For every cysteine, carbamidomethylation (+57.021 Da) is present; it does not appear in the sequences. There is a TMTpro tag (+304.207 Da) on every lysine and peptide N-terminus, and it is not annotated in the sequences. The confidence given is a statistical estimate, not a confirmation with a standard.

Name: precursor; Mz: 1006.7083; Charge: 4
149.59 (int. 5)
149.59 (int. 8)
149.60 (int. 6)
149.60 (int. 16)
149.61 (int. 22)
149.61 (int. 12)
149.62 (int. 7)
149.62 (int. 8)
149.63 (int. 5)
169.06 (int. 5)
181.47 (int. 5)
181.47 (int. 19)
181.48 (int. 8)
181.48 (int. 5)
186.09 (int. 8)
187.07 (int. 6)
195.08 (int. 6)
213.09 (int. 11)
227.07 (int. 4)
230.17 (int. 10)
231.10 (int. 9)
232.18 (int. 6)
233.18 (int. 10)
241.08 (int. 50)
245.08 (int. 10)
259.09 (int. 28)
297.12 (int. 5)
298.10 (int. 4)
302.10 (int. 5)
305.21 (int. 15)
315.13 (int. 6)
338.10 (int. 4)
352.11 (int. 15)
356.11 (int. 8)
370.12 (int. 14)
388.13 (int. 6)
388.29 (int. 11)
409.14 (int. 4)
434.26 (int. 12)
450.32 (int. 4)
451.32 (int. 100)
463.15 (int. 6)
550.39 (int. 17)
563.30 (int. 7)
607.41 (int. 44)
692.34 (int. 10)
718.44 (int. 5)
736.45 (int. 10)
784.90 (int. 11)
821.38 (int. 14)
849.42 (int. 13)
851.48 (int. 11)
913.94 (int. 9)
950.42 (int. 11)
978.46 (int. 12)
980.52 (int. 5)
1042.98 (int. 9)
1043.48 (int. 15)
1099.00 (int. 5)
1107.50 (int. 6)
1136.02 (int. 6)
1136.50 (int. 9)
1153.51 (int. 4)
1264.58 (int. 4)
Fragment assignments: internal EG-H2O = 169.06, internal GQ = 186.09, internal EG = 187.07, internal ED-H2O = 227.07, internal EE-CO = 231.10, internal EE-H2O = 241.08, internal ED = 245.08, internal EE = 259.09, internal EGQ-H2O = 297.12, internal DEG = 302.10, tag ion = 305.21, internal EGQ = 315.13, internal EEE-H2O = 370.12, internal EEE = 388.13, b1 = 434.26, y1 = 451.32, y2 = 550.39, b2 = 563.30, y3 = 607.41, b3 = 692.34, y4-H2O = 718.44, y4 = 736.45, b8++ = 784.90, b4 = 821.38, b9++ = 849.42, y5 = 851.48, b10++ = 913.94, b5 = 950.42, b11++ = 978.46, y6 = 980.52, b12++ = 1042.98, b12++ M+1 = 1043.48, b13-NH3++ = 1099.00, b13++ = 1107.50, b14++ = 1136.02, b7 = 1136.50, b16++ = 1264.58
First choice: EEEEEGEKEEEEEGQEEEEEEDEGVK
Chance of being right: 99%
Modified residues: only the fixed ones | Chemical formula: C146[13C]21H258N32[15N]6O75 | Mass error: -0.7 ppm | Share of listed intensity explained: 69% | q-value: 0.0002 | Protein: Neurofilament medium polypeptide (Nefm, P08553) | Residues: 511-536 | Taxon: Mus musculus | Residues the ladder does not order: G6-E7, Q15-E16

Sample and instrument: Species in the dataset: Homo sapiens and Mus musculus. Sample conditions: run type: fraction series; material: hippocampus; tmt channels: wild type and Crbn knockout mice (4 each); fraction: 10. Digestion protease: trypsin. Acquired on Orbitrap Eclipse with HCD.